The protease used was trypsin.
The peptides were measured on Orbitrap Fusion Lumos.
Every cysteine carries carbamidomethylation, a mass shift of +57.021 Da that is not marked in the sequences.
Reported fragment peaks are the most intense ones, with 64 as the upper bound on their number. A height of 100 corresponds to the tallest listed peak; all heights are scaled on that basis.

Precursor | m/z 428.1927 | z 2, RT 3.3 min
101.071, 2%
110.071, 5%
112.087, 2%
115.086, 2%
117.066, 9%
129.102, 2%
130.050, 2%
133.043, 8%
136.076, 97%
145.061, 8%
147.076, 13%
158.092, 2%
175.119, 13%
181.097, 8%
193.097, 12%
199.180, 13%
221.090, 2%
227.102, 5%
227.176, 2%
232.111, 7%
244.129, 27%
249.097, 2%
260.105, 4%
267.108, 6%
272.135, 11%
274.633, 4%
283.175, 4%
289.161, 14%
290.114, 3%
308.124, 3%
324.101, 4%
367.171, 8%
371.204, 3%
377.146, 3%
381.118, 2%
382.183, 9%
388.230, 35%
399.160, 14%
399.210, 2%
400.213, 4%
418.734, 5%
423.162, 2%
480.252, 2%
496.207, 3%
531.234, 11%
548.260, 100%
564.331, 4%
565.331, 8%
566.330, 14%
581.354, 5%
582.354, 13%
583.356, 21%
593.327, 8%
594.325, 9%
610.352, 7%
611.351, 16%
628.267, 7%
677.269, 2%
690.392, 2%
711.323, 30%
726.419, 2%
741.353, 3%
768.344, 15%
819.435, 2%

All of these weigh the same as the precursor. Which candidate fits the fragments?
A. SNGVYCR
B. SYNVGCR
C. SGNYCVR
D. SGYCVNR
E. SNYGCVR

D

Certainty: 0.99
Peaks accounted for: 175.12 (y1) | 289.16 (y2) | 388.23 (y3) | 548.26 (y4) | 274.63 (y4++) | 711.32 (y5) | 768.34 (y6) | 145.06 (b2) | 308.12 (b3) | 158.09 (y1-NH3) | 272.14 (y2-NH3) | 371.20 (y3-NH3) | 531.23 (y4-NH3) | 290.11 (b3-H2O) | 117.07 (a2) | 193.10 (GY-CO internal) | 221.09 (GY internal) | 232.11 (CV-CO internal) | 260.11 (CV internal) | 324.10 (YC internal) | 112.09 (imm R-NH3) | 133.04 (imm C(cam)) | 136.08 (imm Y)